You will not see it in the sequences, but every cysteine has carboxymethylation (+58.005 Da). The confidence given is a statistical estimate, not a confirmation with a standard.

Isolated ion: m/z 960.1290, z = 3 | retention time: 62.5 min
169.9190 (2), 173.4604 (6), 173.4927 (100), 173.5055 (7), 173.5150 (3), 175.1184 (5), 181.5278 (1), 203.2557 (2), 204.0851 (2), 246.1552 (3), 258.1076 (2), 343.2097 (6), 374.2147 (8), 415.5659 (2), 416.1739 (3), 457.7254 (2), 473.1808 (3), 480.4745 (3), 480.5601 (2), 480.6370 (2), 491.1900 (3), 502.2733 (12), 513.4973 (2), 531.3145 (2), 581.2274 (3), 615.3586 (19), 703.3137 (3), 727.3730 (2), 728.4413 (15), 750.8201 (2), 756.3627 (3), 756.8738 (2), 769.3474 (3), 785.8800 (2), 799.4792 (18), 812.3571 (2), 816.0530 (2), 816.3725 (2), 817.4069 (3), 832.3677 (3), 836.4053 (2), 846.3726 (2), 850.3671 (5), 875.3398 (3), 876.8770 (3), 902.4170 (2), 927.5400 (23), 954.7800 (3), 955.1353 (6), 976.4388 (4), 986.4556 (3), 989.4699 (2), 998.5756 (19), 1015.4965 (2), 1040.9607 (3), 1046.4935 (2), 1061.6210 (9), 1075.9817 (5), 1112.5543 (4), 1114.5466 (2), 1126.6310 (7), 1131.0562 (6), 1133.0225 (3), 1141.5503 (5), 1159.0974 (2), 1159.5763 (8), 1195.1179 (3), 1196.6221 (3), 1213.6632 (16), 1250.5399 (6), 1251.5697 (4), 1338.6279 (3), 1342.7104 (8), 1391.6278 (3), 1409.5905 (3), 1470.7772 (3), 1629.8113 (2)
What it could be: unassigned
Neutral mass: 2877.365 Da

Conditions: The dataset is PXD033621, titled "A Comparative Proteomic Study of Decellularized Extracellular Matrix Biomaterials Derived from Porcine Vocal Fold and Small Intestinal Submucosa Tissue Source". The sample originates from Sus scrofa. Recorded for this sample: material: small intestinal submucosa; treatment: decellularized (commercial). enzyme=trypsin. Instrument of acquisition: Orbitrap Fusion.